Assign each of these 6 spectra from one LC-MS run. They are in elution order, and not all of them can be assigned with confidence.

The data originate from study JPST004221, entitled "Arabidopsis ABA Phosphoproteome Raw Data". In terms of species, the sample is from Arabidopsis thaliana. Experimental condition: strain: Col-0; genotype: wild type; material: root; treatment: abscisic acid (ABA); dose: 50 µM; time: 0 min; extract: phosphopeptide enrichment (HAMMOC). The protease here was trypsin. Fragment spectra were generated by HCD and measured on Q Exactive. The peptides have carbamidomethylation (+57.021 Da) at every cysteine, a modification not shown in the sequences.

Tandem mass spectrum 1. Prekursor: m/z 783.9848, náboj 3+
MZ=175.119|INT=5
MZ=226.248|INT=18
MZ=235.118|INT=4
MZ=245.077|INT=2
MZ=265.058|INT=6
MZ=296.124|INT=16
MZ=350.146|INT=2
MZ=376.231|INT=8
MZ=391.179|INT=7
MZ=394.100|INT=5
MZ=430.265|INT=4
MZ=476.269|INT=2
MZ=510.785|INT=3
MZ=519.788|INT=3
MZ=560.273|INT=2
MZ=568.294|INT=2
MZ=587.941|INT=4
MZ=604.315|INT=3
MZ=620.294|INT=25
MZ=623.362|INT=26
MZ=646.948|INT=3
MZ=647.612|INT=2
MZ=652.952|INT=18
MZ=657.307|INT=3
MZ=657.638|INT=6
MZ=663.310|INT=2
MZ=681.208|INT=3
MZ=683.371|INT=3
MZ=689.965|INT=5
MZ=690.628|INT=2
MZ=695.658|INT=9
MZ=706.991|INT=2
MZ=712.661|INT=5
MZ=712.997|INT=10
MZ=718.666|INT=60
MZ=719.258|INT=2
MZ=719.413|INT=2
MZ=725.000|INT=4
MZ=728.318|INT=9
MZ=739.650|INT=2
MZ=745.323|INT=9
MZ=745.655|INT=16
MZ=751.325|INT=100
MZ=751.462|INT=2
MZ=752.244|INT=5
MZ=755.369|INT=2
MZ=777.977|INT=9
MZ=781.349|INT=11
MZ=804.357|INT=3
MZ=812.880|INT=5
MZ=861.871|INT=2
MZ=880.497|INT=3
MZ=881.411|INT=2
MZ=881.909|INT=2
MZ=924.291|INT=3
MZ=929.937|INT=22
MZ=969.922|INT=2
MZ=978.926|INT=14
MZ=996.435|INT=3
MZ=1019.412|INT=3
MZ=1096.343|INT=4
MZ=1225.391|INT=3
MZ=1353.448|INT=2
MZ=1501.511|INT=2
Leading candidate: S(+79.97)PEPHDSSEADS(+79.97)AEKPTHIR 95%
Molecular formula: C90H142N28O42P2
Residues the ladder does not order: P4-H5, S7-S12, P16-I19
Marked peaks:
  175.119 y1
  235.118 int. PH
  265.058 b2
  296.124 b3-H3PO4
  350.146 int. PHD
  376.231 y6++
  394.100 b3
  476.269 y8++
  510.785 y9-H3PO4++
  568.294 y10-H3PO4++
  623.362 y5
  652.952 y17+++
  728.318 y19+++
  751.325 precursor-H3PO4+++
  751.462 y6
  755.369 y14-H3PO4++
  777.977 precursor-H2O+++
  804.357 y14++
  812.880 y15-H3PO4++
  861.871 y15++
  880.497 y7
  881.411 y16-H3PO4++
  881.909 y16-H3PO4++ isotope
  929.937 y17-H3PO4++
  969.922 y17-H2O++
  978.926 y17++
  1019.412 b10-H3PO4
  1501.511 b14-H3PO4

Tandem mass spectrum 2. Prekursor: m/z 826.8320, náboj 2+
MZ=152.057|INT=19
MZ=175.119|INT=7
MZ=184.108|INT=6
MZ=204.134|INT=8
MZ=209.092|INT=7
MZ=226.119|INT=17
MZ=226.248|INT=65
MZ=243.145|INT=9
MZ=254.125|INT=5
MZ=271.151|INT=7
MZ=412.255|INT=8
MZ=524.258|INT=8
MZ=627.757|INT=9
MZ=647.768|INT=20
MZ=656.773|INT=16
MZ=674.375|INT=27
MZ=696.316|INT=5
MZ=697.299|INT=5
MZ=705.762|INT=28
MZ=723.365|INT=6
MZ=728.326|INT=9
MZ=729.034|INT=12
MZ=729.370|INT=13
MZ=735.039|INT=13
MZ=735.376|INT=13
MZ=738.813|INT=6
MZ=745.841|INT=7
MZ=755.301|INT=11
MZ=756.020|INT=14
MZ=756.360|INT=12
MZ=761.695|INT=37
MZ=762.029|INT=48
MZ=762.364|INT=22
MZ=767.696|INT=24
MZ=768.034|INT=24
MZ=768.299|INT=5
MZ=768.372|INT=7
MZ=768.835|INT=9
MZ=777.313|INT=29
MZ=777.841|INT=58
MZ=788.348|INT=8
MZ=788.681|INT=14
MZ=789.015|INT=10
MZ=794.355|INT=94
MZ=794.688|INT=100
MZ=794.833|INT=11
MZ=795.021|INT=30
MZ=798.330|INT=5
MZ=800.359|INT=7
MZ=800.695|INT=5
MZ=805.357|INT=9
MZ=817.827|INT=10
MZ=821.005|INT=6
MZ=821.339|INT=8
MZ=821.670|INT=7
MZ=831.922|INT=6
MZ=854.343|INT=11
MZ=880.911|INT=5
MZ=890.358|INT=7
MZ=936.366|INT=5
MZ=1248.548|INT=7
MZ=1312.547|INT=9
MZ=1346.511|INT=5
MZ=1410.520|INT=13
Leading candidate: NKPGGFS(+79.97)SM(+15.99)GSMGSGR 35% / NKPGGFSS(+79.97)MGSM(+15.99)GSGR 25% / NKPGGFS(+79.97)SMGSM(+15.99)GSGR 25% / none of these 15%
Marked peaks (top candidate):
  175.119 y1
  226.119 b2-NH3
  243.145 b2
  656.773 y14-H3PO4++
  705.762 y14++
  777.841 precursor-H3PO4++
  794.833 precursor-CH4SO++
  798.330 y8
  817.827 precursor-H2O++
  1312.547 y14-H3PO4
  1410.520 y14

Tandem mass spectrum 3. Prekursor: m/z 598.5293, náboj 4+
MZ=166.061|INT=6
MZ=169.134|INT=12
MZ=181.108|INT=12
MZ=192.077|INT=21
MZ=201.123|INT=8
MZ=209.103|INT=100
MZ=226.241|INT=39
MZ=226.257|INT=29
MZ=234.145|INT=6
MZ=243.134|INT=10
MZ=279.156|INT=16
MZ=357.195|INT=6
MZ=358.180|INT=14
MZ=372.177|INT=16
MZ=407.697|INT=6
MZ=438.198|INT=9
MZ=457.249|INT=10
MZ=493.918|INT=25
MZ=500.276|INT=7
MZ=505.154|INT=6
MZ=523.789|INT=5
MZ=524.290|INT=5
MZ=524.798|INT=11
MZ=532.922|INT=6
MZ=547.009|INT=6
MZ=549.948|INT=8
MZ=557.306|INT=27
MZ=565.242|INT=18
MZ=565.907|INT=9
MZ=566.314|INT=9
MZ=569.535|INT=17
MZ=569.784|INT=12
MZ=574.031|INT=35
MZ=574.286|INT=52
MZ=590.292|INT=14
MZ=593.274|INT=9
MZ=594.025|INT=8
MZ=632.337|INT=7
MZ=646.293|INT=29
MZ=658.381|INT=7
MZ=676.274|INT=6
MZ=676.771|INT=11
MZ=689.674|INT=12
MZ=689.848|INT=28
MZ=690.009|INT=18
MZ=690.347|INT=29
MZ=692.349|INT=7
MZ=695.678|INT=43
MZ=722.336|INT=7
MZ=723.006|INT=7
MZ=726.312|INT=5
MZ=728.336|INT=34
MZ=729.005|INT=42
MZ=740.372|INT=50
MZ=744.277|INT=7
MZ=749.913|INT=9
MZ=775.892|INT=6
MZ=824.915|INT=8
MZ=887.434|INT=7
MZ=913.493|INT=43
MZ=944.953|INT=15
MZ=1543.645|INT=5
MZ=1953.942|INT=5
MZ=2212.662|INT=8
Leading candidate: AHPVDGS(+79.97)PATDGGHVPMKPSPTR 90%
Molecular formula: C98H156N31O35PS
Residues the ladder does not order: A1-H2, P3-S7, G12-V15, P16-K18, P19-R23
Marked peaks:
  181.108 a2
  209.103 b2
  279.156 y5++
  357.195 int. PMK
  372.177 b8-H3PO4++
  407.697 b9-H3PO4++
  457.249 y8++
  493.918 y14+++
  549.948 y16+++
  557.306 y5
  566.314 y10-H2O++
  574.031 precursor-H3PO4++++
  574.286 precursor-H3PO4++++ isotope
  594.025 precursor-H2O++++
  632.337 y12++
  646.293 b7-H3PO4
  689.848 y13++
  690.347 y13++ isotope
  728.336 y21+++
  740.372 y14++
  744.277 b7
  775.892 y15++
  887.434 y18-H3PO4++
  913.493 y8
  944.953 y19-H3PO4++

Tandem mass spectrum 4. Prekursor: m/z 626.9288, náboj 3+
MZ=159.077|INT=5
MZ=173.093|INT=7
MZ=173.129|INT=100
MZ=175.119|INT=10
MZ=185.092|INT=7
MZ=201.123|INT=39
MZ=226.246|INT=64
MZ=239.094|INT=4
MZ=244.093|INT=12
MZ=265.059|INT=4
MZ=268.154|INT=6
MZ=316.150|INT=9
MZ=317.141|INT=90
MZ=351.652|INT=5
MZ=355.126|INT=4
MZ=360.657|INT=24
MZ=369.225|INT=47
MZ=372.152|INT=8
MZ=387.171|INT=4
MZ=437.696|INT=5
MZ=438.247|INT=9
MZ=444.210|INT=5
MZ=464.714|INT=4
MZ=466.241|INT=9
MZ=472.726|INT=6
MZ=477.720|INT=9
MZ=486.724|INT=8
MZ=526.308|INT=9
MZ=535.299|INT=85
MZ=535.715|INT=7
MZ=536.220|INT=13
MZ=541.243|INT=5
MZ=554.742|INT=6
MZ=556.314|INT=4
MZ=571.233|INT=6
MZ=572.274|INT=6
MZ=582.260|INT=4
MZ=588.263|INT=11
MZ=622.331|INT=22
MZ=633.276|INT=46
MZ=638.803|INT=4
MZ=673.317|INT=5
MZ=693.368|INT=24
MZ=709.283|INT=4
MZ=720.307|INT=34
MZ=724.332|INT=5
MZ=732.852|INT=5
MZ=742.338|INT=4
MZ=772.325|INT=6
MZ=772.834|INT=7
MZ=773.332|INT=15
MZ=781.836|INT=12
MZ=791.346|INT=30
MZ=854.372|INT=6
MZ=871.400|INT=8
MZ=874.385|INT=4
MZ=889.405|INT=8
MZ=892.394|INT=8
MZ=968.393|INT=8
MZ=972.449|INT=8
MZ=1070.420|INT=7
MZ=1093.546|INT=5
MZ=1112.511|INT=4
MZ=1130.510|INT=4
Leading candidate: SLDQQTS(+79.97)FTASPS(+79.97)PPR 80% / SLDQQTSFT(+79.97)ASPS(+79.97)PPR 10%
Marked peaks (top candidate):
  159.077 int. AS
  173.093 int. TA
  173.129 a2
  175.119 y1
  185.092 int. SP
  201.123 b2
  244.093 int. DQ
  265.059 int. PS(+79.97)
  268.154 y5-H3PO4++
  316.150 b3
  317.141 y5++
  351.652 y6-H2O++
  360.657 y6++
  369.225 y3
  372.152 int. DQQ
  387.171 y7-H2O++
  437.696 y8-H2O++
  438.247 y4-H3PO4
  444.210 b4
  535.299 y5-H3PO4
  536.220 y4
  554.742 y10-H3PO4++
  572.274 b5
  622.331 y6-H3PO4
  633.276 y5
  673.317 b6
  693.368 y7-H3PO4
  709.283 y12-H2O++
  720.307 y6
  742.338 b7-H3PO4
  773.332 y7-H2O
  791.346 y7
  874.385 y8-H2O
  889.405 b8-H3PO4
  892.394 y8
  1070.420 b9-H2O

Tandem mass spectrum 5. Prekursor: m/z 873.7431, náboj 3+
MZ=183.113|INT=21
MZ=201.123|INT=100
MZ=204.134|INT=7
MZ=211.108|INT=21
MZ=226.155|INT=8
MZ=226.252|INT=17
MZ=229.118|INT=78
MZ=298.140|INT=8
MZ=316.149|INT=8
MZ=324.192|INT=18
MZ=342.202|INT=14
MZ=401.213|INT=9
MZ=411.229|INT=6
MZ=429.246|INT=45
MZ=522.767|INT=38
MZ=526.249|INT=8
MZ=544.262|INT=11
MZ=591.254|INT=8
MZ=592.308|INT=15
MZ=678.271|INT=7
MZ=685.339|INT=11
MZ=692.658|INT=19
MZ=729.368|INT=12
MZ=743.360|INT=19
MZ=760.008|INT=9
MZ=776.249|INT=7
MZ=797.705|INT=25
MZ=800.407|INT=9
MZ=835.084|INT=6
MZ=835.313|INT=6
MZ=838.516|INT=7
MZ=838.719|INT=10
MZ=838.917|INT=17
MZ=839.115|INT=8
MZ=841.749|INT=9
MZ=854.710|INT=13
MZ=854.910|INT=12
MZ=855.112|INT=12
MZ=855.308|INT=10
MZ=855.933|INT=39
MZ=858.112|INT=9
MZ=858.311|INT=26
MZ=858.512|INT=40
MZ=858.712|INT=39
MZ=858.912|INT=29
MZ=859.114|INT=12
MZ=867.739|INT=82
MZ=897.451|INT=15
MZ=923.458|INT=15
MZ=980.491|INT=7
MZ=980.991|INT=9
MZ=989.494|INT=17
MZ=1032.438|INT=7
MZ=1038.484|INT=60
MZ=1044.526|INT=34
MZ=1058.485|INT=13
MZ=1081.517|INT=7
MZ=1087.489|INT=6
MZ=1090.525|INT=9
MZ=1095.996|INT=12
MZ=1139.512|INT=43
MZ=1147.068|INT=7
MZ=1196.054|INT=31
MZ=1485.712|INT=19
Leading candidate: EVISDPST(+79.97)PKPNTEPFAHYPQGK 98%
Molecular formula: C114H172N29O40P
From protein: AMP deaminase (AMPD, O80452)
Protein's organism: Arabidopsis thaliana
Residues the ladder does not order: E1-V2, S4-D5, P6-T8, P9-K10, P11-E14, P15-F16, P20-Q21, G22-K23
Marked peaks:
  201.123 a2
  204.134 y2
  211.108 b2-H2O
  226.155 int. PK
  229.118 b2
  298.140 int. ISD-H2O
  316.149 int. ISD
  324.192 b3-H2O
  342.202 b3
  429.246 y4
  522.767 y9++
  526.249 b5-H2O
  544.262 b5
  591.254 int. PST(+79.97)PK
  592.308 y5
  729.368 y6
  743.360 y13++
  760.008 y20+++
  797.705 y21+++
  800.407 y7
  855.933 y15++
  867.739 precursor-H2O+++
  897.451 y16-H3PO4++
  989.494 y18-H3PO4++
  1038.484 y18++
  1044.526 y9
  1090.525 y20-H3PO4++
  1095.996 b19++
  1139.512 y20++
  1147.068 y21-H3PO4++
  1196.054 y21++
  1485.712 y13

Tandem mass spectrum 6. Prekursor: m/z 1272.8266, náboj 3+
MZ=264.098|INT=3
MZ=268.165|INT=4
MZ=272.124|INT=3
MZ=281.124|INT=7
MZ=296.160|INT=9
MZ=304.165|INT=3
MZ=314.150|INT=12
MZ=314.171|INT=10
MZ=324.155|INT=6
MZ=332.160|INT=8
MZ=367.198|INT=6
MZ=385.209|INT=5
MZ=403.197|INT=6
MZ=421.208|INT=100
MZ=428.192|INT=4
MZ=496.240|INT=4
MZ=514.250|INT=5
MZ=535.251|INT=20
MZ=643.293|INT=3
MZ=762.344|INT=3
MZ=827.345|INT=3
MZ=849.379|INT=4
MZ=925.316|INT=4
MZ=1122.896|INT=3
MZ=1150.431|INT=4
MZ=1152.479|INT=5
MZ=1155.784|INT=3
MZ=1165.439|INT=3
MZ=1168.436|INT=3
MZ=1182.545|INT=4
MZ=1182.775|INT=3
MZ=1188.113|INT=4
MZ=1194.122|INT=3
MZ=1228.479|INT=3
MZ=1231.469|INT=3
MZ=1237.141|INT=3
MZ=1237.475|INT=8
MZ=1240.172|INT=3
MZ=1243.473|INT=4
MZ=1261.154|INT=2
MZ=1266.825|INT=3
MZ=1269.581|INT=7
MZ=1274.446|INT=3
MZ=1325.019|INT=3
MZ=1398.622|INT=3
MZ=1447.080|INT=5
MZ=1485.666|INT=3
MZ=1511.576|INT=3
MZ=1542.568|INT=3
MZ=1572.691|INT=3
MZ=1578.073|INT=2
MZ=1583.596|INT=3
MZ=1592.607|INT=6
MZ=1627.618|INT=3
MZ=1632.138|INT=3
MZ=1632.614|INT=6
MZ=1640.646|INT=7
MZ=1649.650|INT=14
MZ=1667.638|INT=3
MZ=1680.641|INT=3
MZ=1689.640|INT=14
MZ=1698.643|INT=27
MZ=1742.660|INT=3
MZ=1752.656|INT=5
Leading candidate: ELAAEES(+79.97)DGSVKEDDDDDEDSSESGKSEM(+15.99)VNPSFA 80% / ELAAEESDGS(+79.97)VKEDDDDDEDSSESGKSEM(+15.99)VNPSFA 10%
Marked peaks (top candidate):
  272.124 int. AAE
  296.160 b3-H2O
  314.150 int. PSF-H2O
  314.171 b3
  324.155 y3
  332.160 int. PSF
  367.198 b4-H2O
  385.209 b4
  403.197 y4-H2O
  421.208 y4
  496.240 b5-H2O
  514.250 b5
  535.251 y5
  643.293 b6
  827.345 b8-H3PO4
  925.316 b8
  1122.896 b20++
  1150.431 b11-H2O
  1168.436 b11
  1182.545 y11
  1240.172 precursor-H3PO4+++
  1266.825 precursor-H2O+++
  1269.581 y12
  1274.446 b23++
  1325.019 y24++
  1398.622 y13
  1485.666 y14
  1572.691 y15
  1632.614 b30-H2O++
  1649.650 b31-H3PO4++
  1667.638 y31-H3PO4++
  1689.640 b31-H2O++
  1698.643 b31++
  1752.656 b16-H2O